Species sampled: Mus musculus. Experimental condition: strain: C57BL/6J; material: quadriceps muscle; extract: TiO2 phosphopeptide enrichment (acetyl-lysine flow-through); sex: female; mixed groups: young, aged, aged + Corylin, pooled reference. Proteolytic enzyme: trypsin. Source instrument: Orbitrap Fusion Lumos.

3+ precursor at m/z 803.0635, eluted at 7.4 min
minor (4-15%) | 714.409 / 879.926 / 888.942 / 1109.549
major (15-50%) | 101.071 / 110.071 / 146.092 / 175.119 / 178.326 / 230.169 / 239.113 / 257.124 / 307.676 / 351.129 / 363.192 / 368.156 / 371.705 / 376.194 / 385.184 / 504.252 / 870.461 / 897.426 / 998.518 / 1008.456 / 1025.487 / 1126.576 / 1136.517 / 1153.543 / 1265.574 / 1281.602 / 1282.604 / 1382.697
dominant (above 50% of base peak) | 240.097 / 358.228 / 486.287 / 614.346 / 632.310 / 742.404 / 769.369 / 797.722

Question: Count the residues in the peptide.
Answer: Residue count: 17.

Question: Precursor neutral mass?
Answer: 2406.169 Da, the result of (m/z minus 1.00728) times 3.

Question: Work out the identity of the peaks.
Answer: 175.119 y1, 376.194 y3, 504.252 y4, 632.310 y5, 769.369 y6, 385.184 y6^2, 897.426 y7, 1025.487 y8, 1153.543 y9, 1281.602 y10, 358.228 b1, 486.287 b2, 614.346 b3, 742.404 b4, 870.461 b5, 998.518 b6, 1126.576 b7, 1382.697 b9, 1008.456 y8-17, 1136.517 y9-17, 1109.549 b7-17, 879.926 b12-17^2, 714.409 a4, 257.124 internal-QQ, 101.071 immonium Q, 110.071 immonium H, 230.169 whole tag, 1282.604 y10+i

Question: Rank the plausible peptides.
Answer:
1) (+229.16)-QQQQQQQQQQQHQQSNR (high)

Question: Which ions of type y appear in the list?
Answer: y1, y3, y4, y5, y6, y7, y8, y9 and y10.